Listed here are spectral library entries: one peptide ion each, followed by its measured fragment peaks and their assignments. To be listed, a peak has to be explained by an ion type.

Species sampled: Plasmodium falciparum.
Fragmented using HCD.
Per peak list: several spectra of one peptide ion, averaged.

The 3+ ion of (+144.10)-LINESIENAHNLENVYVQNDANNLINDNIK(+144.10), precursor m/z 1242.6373
mass=110.069, height=44 = imm. H
mass=136.073, height=26 = imm. Y
mass=145.105, height=43 = whole tag
mass=200.135, height=12 = int IN-CO
mass=216.093, height=10 = int NE-CO
mass=228.130, height=31 = int IN
mass=229.088, height=18 = int NN
mass=230.072, height=10 = int ND
mass=230.193, height=12 = a1
mass=244.088, height=13 = int NE
mass=252.105, height=9 = int HN
mass=258.188, height=28 = b1
mass=291.209, height=100 = y1
mass=344.114, height=10 = int NDN
mass=371.271, height=12 = b2
mass=404.292, height=27 = y2
mass=485.313, height=15 = b3
mass=518.334, height=30 = y3
mass=614.354, height=19 = b4
mass=683.377, height=11 = b5-H2O
mass=690.346, height=22 = b11 2+
mass=701.387, height=16 = b5
mass=747.399, height=32 = y5
mass=811.409, height=12 = b13 2+
mass=860.496, height=11 = y6
mass=868.430, height=16 = b14 2+
mass=917.963, height=9 = b15 2+
mass=943.512, height=9 = b7
Probability correct: 0.99

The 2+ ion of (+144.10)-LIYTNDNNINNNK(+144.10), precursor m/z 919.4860
mass=136.073, height=26 = imm. Y
mass=145.105, height=95 = whole tag
mass=216.093, height=10 = int TN
mass=229.088, height=17 = int NN
mass=230.072, height=16 = int ND
mass=230.193, height=27 = a1
mass=258.188, height=80 = b1
mass=291.209, height=100 = y1
mass=371.271, height=39 = b2
mass=388.225, height=12 = y2-NH3
mass=405.251, height=30 = y2
mass=502.266, height=9 = y3-NH3
mass=506.338, height=12 = a3
mass=519.292, height=19 = y3
mass=534.333, height=18 = b3
mass=616.307, height=14 = y4-NH3
mass=617.370, height=9 = b4-H2O
mass=633.335, height=33 = y4
mass=746.417, height=8 = y5
Probability correct: 0.99

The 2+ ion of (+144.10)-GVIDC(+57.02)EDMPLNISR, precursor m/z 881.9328
mass=145.109, height=22 = whole tag
mass=158.092, height=9 = y1-NH3
mass=174.135, height=20 = a1
mass=175.119, height=33 = y1
mass=202.130, height=62 = b1
mass=228.134, height=9 = int LN
mass=262.151, height=12 = y2
mass=273.204, height=54 = a2
mass=301.199, height=100 = b2
mass=325.187, height=18 = int PLN
mass=375.234, height=8 = y3
mass=386.288, height=23 = a3
mass=414.283, height=41 = b3
mass=489.278, height=12 = y4
mass=529.310, height=91 = b4
mass=602.364, height=7 = y5
mass=682.388, height=9 = y6-NH3
mass=689.341, height=8 = b5
mass=699.415, height=46 = y6
mass=818.383, height=8 = b6
mass=830.455, height=88 = y7
mass=872.930, height=9 = prec-H2O 2+
mass=933.410, height=41 = b7
mass=945.482, height=17 = y8
mass=1064.450, height=14 = b8
mass=1074.521, height=10 = y9
mass=1234.554, height=34 = y10
mass=1349.580, height=30 = y11
mass=1462.663, height=13 = y12
Probability correct: 0.99

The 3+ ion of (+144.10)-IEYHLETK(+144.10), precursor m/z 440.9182
mass=110.071, height=26 = imm. H
mass=136.075, height=7 = imm. Y
mass=145.109, height=28 = whole tag
mass=258.193, height=9 = b1
mass=291.215, height=65 = y1
mass=301.129, height=7 = int YH
mass=374.252, height=7 = y2-H2O
mass=387.235, height=30 = b2
mass=388.234, height=8 = b2 isotope
mass=392.262, height=100 = y2
mass=503.294, height=65 = y3-H2O
mass=521.305, height=49 = y3
mass=550.299, height=89 = b3
mass=634.389, height=41 = y4
Probability correct: 0.99

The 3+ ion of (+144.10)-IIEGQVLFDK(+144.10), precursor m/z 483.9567
mass=101.071, height=4 = imm. Q
mass=102.055, height=5 = imm. E
mass=145.109, height=24 = whole tag
mass=230.199, height=8 = a1
mass=258.195, height=21 = b1
mass=291.216, height=100 = y1
mass=371.280, height=19 = b2
mass=388.233, height=7 = y2-H2O
mass=406.246, height=26 = y2
mass=500.323, height=17 = b3
mass=501.320, height=10 = b3 isotope
mass=553.314, height=44 = y3
mass=557.346, height=13 = b4
mass=657.410, height=9 = a5
mass=666.399, height=12 = y4
mass=685.404, height=41 = b5
mass=784.474, height=8 = b6
Probability correct: 0.99